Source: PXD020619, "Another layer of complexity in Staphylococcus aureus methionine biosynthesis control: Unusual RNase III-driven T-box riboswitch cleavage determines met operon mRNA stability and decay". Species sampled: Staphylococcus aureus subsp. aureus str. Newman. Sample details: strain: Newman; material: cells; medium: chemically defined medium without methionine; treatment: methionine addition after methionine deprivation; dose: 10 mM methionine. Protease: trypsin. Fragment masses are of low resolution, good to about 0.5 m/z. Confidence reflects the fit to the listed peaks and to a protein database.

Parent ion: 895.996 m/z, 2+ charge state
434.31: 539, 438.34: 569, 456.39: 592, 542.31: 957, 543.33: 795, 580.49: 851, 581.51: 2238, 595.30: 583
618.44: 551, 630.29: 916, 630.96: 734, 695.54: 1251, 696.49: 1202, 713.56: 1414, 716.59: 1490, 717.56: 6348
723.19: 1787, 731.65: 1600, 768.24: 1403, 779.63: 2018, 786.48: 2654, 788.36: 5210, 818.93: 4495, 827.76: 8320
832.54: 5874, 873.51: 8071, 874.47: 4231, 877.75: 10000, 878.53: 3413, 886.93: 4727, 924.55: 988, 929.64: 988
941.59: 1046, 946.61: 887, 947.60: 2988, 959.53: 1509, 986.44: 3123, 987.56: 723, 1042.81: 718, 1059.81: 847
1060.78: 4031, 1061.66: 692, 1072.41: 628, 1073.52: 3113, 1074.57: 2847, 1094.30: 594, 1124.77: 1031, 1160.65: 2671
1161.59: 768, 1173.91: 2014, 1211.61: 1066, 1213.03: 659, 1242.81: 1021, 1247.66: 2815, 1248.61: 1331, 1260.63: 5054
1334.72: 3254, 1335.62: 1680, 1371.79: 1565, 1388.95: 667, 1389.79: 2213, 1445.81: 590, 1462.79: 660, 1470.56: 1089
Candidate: TNSVESLLDDK(+8)FIR(+10)K(+8), confident, 99%
Modified residues: a heavy SILAC label on K11, a heavy SILAC label on R14 and a heavy SILAC label on K15
Chemical formula: C59[13C]18H129N13[15N]8O26
Intensity explained: 42%
Protein's organism: Staphylococcus aureus
Observed mass: 1789.977 Da
Residues whose order the peaks leave open: T1-N2, S3-V4, I13-R14
Matched peaks:
434.31 → y3
581.51 → y4
618.44 → b6
630.96 → y10^2
695.54 → y11^2
717.56 → y5
731.65 → b7
779.63 → y13-H2O^2
788.36 → y13^2
818.93 → b14^2
832.54 → y6
886.93 → precursor-H2O^2
929.64 → y7-H2O
941.59 → b9-H2O
947.60 → y7
959.53 → b9
1042.81 → y8-H2O
1060.78 → y8
1061.66 → y8 iso1
1173.91 → y9
1242.81 → y10-H2O
1260.63 → y10
1371.79 → y11-H2O
1389.79 → y11